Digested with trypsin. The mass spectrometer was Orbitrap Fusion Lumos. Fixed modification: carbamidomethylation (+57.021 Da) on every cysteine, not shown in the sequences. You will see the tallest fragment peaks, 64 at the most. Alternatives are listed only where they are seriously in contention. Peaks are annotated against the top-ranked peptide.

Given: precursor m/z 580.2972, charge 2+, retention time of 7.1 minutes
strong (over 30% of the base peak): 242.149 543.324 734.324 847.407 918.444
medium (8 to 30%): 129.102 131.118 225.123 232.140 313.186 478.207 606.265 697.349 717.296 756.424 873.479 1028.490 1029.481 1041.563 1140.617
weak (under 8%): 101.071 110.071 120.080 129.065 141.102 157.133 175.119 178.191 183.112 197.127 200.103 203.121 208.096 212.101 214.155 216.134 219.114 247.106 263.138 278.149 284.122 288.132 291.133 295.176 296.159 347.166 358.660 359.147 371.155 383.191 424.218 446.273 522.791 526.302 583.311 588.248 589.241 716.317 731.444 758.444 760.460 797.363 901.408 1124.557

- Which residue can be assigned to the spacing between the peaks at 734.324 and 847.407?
  Subtraction gives 113.083, which matches the residue mass of leucine or isoleucine (L/I) (113.084).

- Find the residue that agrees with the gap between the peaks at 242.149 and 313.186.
  The gap amounts to 71.037; the matching residue is alanine (A) at residue mass 71.037.

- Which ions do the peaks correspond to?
  101.071 → imm(Q)
175.119 → y1+
200.103 → internal QA
214.155 → a2+
225.123 → b2-NH3+
232.140 → y2+
242.149 → b2+
295.176 → b3-H2O+
296.159 → b3-NH3+
313.186 → b3+
347.166 → y3+
358.660 → y6-H2O++
478.207 → y4+
589.241 → y5-NH3+
606.265 → y5+
716.317 → y6-H2O+
717.296 → y6-NH3+
734.324 → y6+
847.407 → y7+
918.444 → y8+
1028.490 → y9-H2O+
1029.481 → y9-NH3+

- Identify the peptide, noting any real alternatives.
  LQALQQMDGR
Conf.: very high, 99%

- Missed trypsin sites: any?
  There are none.

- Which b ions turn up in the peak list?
  b2 and b3.

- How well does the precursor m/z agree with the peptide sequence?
  The calculated value is m/z 580.2980, and the resulting error is -1.5 ppm.

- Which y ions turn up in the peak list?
  y1, y2, y3, y4, y5, y6, y7 and y8.